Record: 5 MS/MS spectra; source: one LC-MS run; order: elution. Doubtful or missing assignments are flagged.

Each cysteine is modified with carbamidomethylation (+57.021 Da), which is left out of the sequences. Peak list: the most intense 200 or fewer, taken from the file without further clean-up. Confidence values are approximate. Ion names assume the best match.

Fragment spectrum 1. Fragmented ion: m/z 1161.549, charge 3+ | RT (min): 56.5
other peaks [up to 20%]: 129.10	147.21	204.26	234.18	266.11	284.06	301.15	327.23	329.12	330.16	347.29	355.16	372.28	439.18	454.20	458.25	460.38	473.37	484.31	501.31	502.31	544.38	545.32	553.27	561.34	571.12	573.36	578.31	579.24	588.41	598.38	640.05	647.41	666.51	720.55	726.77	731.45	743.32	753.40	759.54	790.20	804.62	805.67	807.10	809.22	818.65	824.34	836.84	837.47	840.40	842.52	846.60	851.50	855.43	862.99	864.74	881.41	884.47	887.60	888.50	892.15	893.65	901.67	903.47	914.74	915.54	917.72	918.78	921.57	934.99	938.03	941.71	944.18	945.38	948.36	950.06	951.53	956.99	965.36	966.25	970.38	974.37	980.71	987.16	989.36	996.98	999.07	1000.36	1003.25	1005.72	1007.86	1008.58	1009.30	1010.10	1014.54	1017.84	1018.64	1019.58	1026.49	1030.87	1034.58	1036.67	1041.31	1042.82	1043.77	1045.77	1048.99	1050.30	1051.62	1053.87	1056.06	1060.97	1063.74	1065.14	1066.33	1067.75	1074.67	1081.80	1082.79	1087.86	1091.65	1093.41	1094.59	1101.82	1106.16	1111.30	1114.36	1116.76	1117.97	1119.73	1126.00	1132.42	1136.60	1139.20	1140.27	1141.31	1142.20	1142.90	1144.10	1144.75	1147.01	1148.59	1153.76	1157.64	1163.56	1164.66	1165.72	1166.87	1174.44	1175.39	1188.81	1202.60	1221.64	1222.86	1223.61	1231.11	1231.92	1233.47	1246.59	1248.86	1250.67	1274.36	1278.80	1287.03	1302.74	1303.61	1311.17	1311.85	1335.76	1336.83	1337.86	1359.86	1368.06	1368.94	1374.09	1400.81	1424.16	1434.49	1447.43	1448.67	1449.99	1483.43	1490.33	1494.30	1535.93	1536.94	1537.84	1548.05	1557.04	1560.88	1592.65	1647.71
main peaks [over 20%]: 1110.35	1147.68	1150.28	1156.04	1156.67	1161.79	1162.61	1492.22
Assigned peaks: 1147.68: y12-NH3, 1110.35: y23^2, 234.18: y2, 1335.76: y15, 887.60: y19^2, 1336.83: y15 M+1, 1174.44: y24^2, 1081.80: y22^2, 1148.59: y12-NH3 M+1, 1278.80: y14, 1448.67: y16 or y28^2, 460.38: y4, 347.29: y3, 731.45: y7, 1221.64: y13, 147.21: y1, 1074.67: b18^2, 1535.93: y17, 944.18: y20^2, 588.41: b5, 1536.94: y17 M+1, 1136.60: b9, 501.31: b4, 1063.74: y11, 372.28: b3, 573.36: y5, 301.15: b2, 999.07: y21-H2O^2
Top hit: K(+43.01)EAESCDCLQGFQLTHSLGGGTGSGMGTLLISK (likely, 70%) / another sequence or form (unlikely, 30%)

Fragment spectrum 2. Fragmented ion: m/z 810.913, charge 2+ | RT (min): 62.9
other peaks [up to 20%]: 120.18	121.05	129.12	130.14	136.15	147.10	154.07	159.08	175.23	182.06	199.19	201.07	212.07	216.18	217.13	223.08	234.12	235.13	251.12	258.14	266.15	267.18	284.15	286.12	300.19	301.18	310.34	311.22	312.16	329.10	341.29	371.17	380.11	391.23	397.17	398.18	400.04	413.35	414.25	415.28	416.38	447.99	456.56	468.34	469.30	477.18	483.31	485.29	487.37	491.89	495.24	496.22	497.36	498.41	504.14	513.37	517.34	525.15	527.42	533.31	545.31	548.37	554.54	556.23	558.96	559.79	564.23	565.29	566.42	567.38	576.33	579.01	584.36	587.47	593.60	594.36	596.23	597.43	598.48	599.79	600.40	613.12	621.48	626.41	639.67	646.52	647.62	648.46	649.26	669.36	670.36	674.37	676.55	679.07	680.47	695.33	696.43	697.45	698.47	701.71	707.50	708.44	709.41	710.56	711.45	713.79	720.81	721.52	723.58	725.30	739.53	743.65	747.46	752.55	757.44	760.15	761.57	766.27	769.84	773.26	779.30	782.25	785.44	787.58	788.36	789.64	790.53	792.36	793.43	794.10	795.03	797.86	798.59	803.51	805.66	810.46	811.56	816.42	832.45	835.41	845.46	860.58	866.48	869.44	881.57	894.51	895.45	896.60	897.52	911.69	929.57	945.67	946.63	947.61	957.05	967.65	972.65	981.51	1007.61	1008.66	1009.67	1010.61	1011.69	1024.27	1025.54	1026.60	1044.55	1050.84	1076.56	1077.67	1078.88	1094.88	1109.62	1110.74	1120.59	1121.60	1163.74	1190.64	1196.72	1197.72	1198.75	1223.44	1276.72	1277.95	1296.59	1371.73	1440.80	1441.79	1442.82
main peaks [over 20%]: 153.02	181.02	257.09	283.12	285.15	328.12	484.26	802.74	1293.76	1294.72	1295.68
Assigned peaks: 181.02: b1, 1293.76: y11, 328.12: b2, 153.02: a1, 484.26: y4, 597.43: y5, 234.12: y2, 1010.61: y8, 129.12: y1-H2O, 710.56: y6, 697.45: a6, 136.15: imm. Y, 1196.72: y10, 708.44: b6-NH3, 1276.72: y11-NH3, 380.11: y3-NH3, 1007.61: b8-NH3, 147.10: y1, 896.60: y7, 300.19: a2, 159.08: imm. W, 1440.80: y12, 725.30: b6, 711.45: y6 M+1, 598.48: y5 M+1, 1008.66: b8-NH3 M+1, 120.18: imm. F, 709.41: b6-NH3 M+1
Top hit: (+43.01)-HFPSVNWLISYSK (probable, 85%) / another sequence or form (unlikely, 15%)

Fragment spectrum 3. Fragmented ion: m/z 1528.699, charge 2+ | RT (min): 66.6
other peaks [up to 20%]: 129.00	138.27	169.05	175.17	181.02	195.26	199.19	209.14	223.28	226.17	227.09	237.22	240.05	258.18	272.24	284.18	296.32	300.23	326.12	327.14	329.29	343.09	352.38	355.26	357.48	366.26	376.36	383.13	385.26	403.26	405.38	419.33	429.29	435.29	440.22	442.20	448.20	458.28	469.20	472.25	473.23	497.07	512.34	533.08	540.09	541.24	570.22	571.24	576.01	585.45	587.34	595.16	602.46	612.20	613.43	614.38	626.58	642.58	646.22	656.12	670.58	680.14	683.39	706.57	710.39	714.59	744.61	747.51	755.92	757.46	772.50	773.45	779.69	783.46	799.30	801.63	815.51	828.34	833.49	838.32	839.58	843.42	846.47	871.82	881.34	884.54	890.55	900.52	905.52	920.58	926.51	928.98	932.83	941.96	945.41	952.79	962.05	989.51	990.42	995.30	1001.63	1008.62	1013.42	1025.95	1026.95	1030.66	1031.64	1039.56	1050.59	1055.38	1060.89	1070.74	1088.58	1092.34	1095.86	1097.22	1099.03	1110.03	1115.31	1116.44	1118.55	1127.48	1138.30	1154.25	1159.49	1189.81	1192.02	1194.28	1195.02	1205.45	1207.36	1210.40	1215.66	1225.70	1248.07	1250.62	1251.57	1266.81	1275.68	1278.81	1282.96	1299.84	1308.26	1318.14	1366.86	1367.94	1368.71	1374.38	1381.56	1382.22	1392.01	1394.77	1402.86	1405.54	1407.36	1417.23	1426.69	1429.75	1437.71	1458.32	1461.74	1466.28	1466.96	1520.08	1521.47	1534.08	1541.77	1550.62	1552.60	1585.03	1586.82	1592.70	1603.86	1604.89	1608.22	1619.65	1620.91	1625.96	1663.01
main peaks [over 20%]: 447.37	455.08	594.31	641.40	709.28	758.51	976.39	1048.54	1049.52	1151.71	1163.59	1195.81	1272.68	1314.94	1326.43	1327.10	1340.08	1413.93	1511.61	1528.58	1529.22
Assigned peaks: 1048.54: y9, 1049.52: y9 M+1, 1326.43: y23^2, 594.31: y5, 447.37: y4, 709.28: y6, 1163.59: y10, 815.51: b7-H2O, 833.49: b7, 258.18: b2-H2O or y2-H2O, 1250.62: y11, 838.32: y7, 710.39: y6 M+1, 448.20: y4 M+1, 595.16: y5 M+1, 1251.57: y11 M+1, 405.38: b3, 890.55: b8, 1118.55: b10
Top hit: FKEPPAYGPMCDILWSDPLEDFGNEK as its M+1 isotope (probable, 90%)

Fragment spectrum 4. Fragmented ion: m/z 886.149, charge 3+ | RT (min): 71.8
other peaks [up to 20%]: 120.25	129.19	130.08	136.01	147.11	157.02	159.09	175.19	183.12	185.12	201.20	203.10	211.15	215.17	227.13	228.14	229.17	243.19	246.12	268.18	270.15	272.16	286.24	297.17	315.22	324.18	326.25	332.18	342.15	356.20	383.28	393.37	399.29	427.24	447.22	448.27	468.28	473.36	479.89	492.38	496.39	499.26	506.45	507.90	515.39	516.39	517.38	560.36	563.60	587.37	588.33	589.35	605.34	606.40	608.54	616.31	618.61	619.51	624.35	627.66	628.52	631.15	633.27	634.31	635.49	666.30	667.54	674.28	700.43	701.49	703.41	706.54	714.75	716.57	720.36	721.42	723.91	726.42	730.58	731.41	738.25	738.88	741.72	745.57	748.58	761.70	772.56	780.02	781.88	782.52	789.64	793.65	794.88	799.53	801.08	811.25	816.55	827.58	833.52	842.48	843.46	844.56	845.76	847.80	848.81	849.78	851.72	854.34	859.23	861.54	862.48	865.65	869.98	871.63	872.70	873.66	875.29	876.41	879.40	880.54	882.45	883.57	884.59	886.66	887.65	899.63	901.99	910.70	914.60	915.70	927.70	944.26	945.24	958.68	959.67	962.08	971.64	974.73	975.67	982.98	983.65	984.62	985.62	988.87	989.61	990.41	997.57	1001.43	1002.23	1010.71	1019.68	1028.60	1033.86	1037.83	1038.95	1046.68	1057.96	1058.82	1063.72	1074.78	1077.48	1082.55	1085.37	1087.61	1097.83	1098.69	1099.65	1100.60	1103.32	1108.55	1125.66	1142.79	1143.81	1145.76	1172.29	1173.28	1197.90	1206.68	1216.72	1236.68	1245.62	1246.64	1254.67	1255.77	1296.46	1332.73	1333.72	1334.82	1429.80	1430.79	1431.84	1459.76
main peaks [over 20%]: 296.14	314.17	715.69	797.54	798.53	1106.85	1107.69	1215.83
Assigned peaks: 1215.83: y10, 958.68: y8, 944.26: y16^2, 1216.72: y10 M+1, 959.67: y8 M+1, 1087.61: y9, 861.54: y7, 246.12: y2, 862.48: y7 M+1, 147.11: y1, 1459.76: y12
Top hit: (+43.01)-ALSMPLNGLKEEDKEPLIELFVK (unlikely, 35%) / another sequence or form (likely, 65%)

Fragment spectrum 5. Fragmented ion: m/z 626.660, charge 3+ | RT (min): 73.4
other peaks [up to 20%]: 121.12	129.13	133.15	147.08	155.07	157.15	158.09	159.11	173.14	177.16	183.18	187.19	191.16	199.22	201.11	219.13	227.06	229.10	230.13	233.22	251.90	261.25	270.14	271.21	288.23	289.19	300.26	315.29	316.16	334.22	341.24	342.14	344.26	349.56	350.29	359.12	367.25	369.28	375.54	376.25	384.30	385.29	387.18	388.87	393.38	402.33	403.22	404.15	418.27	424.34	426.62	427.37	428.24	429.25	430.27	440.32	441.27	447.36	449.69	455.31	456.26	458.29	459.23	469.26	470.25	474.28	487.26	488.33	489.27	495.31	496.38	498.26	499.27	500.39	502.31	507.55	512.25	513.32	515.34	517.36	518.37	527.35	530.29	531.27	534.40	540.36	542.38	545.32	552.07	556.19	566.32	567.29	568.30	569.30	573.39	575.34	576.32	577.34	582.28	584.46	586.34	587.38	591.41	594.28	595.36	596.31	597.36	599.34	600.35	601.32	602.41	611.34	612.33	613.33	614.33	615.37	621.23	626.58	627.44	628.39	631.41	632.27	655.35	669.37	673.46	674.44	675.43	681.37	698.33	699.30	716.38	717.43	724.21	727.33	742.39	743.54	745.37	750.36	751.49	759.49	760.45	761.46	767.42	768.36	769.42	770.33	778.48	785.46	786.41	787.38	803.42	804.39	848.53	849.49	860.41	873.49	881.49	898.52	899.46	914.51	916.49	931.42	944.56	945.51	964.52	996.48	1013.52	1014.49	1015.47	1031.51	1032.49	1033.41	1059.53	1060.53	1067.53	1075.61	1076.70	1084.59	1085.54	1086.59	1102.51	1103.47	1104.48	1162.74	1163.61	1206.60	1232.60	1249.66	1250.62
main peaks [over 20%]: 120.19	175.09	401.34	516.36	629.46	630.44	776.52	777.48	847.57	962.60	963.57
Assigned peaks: -
Top hit: none found

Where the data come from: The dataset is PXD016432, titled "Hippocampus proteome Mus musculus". Sample source (organism): Mus musculus. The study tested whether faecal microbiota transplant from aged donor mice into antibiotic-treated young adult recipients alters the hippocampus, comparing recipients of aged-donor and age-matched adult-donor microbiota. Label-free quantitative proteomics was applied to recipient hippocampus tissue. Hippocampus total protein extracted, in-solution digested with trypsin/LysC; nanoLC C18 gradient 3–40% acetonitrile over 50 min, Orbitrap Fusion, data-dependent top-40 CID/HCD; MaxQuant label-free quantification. The digest was prepared with trypsin. The instrument in this experiment was Orbitrap Fusion ETD; ions were fragmented by HCD. Fragment tolerance: 0.5 m/z.